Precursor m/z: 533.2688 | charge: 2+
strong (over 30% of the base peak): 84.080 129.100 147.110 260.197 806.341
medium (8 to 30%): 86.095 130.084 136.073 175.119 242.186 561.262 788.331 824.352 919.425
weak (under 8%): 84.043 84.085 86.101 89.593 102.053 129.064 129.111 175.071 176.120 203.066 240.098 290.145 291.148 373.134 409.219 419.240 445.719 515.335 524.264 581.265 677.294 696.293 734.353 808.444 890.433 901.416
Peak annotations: 147.110 [y1+ +K] | 260.197 [y2+ +L] | 806.341 [b6+] | 919.425 [b7+ +L] | 130.084 [y1-NH3+] | 242.186 [y2-H2O+] | 240.098 [b2-H2O+] | 788.331 [b6-H2O+] | 901.416 [b7-H2O+] | 102.053 [a1+] | 524.264 [p-H2O++] | 84.043 [imm(E-H2O)] | 84.080 [imm(K-NH3)] | 86.095 [imm(L/I)] | 136.073 [imm(Y)]
Suggested sequence: EQNRYDLK (90%)
Chemical formula: C45H72N14O16 | Theoretical neutral mass: 1064.5251 Da | Share of listed intensity explained: 62% | Source protein: Gamma-adducin (Add3, Q9QYB5) | Species: Mus musculus | Precursor neutral mass: 1064.523 Da

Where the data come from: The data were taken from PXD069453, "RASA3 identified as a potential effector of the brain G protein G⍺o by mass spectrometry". The specimen is from Mus musculus. Recorded for this sample: material: whole brain lysate immunoprecipitate; treatment: control IgG IP; extract: gel plug in-gel tryptic digest. Digest: trypsin. Instrument used: Q Exactive Plus. Fragmentation used: HCD.